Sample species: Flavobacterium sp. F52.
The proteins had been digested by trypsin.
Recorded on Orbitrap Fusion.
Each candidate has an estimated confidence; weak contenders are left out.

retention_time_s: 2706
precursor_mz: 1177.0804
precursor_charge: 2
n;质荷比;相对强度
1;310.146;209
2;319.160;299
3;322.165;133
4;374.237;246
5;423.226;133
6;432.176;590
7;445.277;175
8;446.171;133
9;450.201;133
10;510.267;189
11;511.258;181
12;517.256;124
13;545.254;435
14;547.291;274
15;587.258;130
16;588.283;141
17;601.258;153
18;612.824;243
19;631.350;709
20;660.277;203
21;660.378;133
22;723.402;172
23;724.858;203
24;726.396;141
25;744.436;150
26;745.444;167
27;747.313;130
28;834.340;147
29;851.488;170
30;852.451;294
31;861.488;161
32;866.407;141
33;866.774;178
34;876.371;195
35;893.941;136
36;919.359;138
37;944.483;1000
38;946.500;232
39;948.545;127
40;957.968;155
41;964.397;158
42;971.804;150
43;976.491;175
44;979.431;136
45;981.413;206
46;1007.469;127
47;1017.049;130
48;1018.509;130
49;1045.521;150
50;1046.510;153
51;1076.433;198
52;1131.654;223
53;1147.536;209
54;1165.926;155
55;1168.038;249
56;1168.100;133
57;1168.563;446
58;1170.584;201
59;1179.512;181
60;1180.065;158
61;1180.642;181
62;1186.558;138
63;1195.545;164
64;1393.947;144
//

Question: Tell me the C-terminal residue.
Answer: K = lysine.

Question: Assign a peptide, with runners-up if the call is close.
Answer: WNMIDSSFITTLPDTWAINK - 98%

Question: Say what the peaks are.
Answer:
374.237  y3+
445.277  y4+
631.350  y5+
944.483  y8+
545.254  b4+
660.277  b5+
747.313  b6+
834.340  b7+
981.413  b8+
1195.545  b10+
1018.509  y18-NH3++
517.256  a4+
1168.563  precursor-NH3++

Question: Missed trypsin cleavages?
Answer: None were missed.

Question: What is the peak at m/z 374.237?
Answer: Peak m/z 374.237 -> y3+: the last 3 residues (INK), charge 1+.

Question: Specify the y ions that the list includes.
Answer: y3, y4, y5 and y8.